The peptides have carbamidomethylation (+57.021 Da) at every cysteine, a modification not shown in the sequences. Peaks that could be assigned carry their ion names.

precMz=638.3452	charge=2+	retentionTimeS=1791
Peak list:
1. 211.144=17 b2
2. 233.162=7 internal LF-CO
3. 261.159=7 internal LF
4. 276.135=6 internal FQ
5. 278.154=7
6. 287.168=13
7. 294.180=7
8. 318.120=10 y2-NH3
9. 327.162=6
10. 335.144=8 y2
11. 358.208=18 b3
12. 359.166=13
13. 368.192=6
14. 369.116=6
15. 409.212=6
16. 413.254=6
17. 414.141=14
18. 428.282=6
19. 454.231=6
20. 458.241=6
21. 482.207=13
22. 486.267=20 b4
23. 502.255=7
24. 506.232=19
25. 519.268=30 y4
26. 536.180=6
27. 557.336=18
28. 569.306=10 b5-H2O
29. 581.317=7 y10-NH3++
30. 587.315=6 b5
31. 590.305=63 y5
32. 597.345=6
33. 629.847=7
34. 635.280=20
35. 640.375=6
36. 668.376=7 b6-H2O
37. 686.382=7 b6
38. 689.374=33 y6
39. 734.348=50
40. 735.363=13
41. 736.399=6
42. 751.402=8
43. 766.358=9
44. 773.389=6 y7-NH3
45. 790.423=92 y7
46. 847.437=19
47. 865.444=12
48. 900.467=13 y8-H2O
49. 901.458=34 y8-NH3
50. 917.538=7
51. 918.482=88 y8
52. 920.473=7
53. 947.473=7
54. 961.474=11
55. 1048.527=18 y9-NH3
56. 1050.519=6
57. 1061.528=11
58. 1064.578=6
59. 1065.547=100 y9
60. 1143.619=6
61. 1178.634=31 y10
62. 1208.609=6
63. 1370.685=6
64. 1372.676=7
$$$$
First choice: PLFQTVAAICR (0.99)
PTMs: only the fixed ones
Formula: C57H94N16O15S
Mass error: -3.7 ppm
Bonds covered: 8 of 10
Protein match: Fermitin family homolog 3 (Fermt3, Q8K1B8)
Protein positions: 119-129
Organism: Mus musculus
Precursor neutral mass: 1274.676 Da

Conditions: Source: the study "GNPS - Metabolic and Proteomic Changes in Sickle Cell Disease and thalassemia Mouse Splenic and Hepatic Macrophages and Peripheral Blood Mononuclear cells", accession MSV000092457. The sample originates from Mus musculus. Recorded for this sample: material: spleen macrophages; health: beta-thalassemia; genotype: Hbbth3/+ (heterozygous beta1/beta2 globin deletion). Proteins were proteolysed with trypsin. MS/MS acquired on timsTOF Pro 2.